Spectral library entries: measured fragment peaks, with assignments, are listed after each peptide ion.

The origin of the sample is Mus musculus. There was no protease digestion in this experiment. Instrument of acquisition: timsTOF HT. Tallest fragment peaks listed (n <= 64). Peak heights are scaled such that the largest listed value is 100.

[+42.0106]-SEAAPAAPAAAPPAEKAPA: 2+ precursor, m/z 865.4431
240.132 29 y3-18
259.092 18 b2
259.103 3
311.171 7 int(AAPA)
330.130 100 b3
330.143 3
333.131 3
365.130 3
382.203 5
382.214 4
395.193 9 int(PPAE)
401.167 81 b4
403.165 4
408.222 9 int(PAAPA)
453.246 3 y10-17(2+)
453.253 4
479.261 5 int(PAAPAA)
479.268 3
497.268 4 y11(2+)
498.218 7 b5
498.278 3
522.301 4
522.310 5
523.288 12 int(PPAEK)
545.786 4
545.803 8 y12(2+)
546.317 4
550.301 11
563.308 4
569.258 14 b6
570.268 3
572.263 6
572.315 20 y13-18(2+)
573.307 3
576.312 3
577.318 5
581.318 4 y13(2+)
594.323 5 int(PPAEKA)
640.294 31 b7
641.310 9
665.362 38 y15(2+)
665.376 3
700.884 3 y16(2+)
700.908 3
736.393 3 y17(2+)
736.411 3
763.384 4 y8-17
780.427 93 y8
808.369 3 b9
833.453 4 y9-18
852.461 4
887.471 3
904.475 7 y10-18
905.488 9 y10-17
944.468 3
1011.011 3
1072.564 4 y12-18
1090.587 35 y12
1093.599 3
1143.618 4 y13-18
1162.622 7
1329.698 6
1329.712 4 y15
1329.726 4
ID confidence: 99%

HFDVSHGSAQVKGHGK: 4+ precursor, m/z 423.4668
195.087 13 int(HG)
213.100 17
241.080 16
255.143 13 y5-17(2+)
257.133 12
257.139 24 a2
259.116 15
260.982 18
266.654 14
270.132 15
285.134 29 b2
297.178 15
320.660 14
353.156 13 b6-18(2+)
362.161 40 b6(2+)
363.180 31
369.197 17 y11(3+)
375.244 19
376.676 22
379.170 13
382.148 65 b3-18
386.225 15
390.668 13
390.678 25 b7(2+)
398.213 75 y4
400.161 100 b3
411.678 13
421.418 13
425.189 17 b8-18(2+)
425.214 17
425.689 17 b8-18(2+) isotope
434.189 58 b8(2+)
444.196 14
455.716 13
456.256 21 y9(2+)
460.707 22 b9-18(2+)
467.252 14
468.219 15
468.241 15
469.218 15
470.232 15
476.251 29 y10-17(2+)
483.215 13
484.761 17 y10(2+)
485.767 18
487.189 15
499.236 16 b4
509.303 25
509.895 18
511.237 19
519.738 13
521.582 18
526.305 39 y5
526.315 22
534.746 24
558.271 31
568.252 13 b5-18
583.252 13
586.260 39 b5
625.373 13 y6
628.347 15
708.382 16
738.418 13
825.482 18
ID confidence: 99%

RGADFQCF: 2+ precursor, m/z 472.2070
257.165 3
267.300 3
268.530 5
269.095 3 y2
298.113 3
302.099 3
306.585 3
316.128 3
328.129 3
331.052 3
336.581 3
339.651 3
352.192 3
353.585 4
363.006 2
367.167 3
368.159 4
379.137 5
383.163 11 b4-17
400.194 100 b4
400.209 3
400.582 2
403.023 6
406.128 2
416.592 4
428.078 3
432.267 3
434.099 5
436.602 4
439.705 3
440.620 3
451.240 2
460.281 3
470.298 3
477.768 3
492.624 4
503.540 3
504.134 2
505.823 3
519.274 3
531.273 2
537.146 3
547.262 69 b5
548.275 3
564.287 35
565.803 4
571.008 4
573.268 3
594.189 3
637.362 4
647.326 17 a6
655.391 3
675.322 71 b6
681.473 2
697.381 3
717.437 2
733.315 4
745.344 3
750.335 16 a7
761.304 4 b7-17
761.317 3
778.330 26 b7
783.897 3
857.195 3
ID confidence: 95%

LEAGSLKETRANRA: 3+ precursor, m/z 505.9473
243.127 3
314.170 3 b3
315.175 3
326.176 4
338.183 3
340.097 3
345.198 5
361.872 9
376.161 4
389.152 7
400.731 4
401.555 6 y11(3+)
402.227 6
409.214 5 y7(2+)
425.235 5 y12(3+)
425.241 6
425.251 7
425.906 5
427.229 3
431.235 3 y4
460.172 4
462.249 4
462.576 4
462.586 5
465.250 3 b9(2+)
468.251 11 y13(3+)
468.265 4
468.593 4
469.236 3
473.267 18 y8(2+)
478.724 5
482.274 5
487.221 3
502.212 5
509.227 5
529.806 3 y9(2+)
535.763 5
552.150 4
554.933 3
556.270 4
562.145 4
566.320 7
593.323 7 y11-17(2+)
594.337 5
599.309 3
601.835 38 y11(2+)
602.326 3
602.846 4
612.741 5
616.351 4
629.335 3
634.848 3
637.353 100 y12(2+)
637.374 4
638.369 3
681.222 4
684.849 7
688.827 4
692.857 4 y13-18(2+)
694.359 3
696.264 3
701.875 45 y13(2+)
702.395 4
735.393 7
ID confidence: 99%